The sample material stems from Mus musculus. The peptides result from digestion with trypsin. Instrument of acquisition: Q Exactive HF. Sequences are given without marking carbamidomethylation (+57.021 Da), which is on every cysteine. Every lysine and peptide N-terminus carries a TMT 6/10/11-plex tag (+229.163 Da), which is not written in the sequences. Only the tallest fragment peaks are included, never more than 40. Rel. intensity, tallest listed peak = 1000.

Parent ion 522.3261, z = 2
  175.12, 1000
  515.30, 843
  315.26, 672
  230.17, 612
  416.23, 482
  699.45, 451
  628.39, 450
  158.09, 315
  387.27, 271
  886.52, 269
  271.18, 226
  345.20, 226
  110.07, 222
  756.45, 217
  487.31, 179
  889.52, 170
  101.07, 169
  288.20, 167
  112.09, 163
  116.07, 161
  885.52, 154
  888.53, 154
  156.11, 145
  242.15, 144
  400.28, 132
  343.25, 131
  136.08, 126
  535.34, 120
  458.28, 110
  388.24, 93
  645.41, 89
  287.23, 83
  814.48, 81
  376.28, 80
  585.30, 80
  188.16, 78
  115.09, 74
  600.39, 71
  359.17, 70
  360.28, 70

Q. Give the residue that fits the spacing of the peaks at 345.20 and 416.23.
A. With a residue mass of 71.04, alanine (A) matches the gap of 71.03.

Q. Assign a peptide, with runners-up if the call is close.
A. DAVLQLR (99%)

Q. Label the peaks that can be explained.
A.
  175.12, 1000 [y1]
  515.30, 843 [b3]
  315.26, 672 [?]
  230.17, 612 [tag ion]
  416.23, 482 [b2]
  699.45, 451 [y6]
  628.39, 450 [b4]
  158.09, 315 [y1-NH3]
  387.27, 271 [?]
  886.52, 269 [?]
  271.18, 226 [y2-NH3]
  345.20, 226 [b1]
  110.07, 222 [?]
  756.45, 217 [b5]
  487.31, 179 [a3]
  889.52, 170 [?]
  101.07, 169 [Q immonium]
  288.20, 167 [y2]
  112.09, 163 [R-NH3 immonium]
  116.07, 161 [?]
  885.52, 154 [?]
  888.53, 154 [?]
  156.11, 145 [?]
  242.15, 144 [int LQ]
  400.28, 132 [?]
  343.25, 131 [?]
  136.08, 126 [?]
  535.34, 120 [?]
  458.28, 110 [?]
  388.24, 93 [a2]
  645.41, 89 [?]
  287.23, 83 [?]
  814.48, 81 [?]
  376.28, 80 [?]
  585.30, 80 [?]
  188.16, 78 [?]
  115.09, 74 [?]
  600.39, 71 [a4]
  359.17, 70 [?]
  360.28, 70 [?]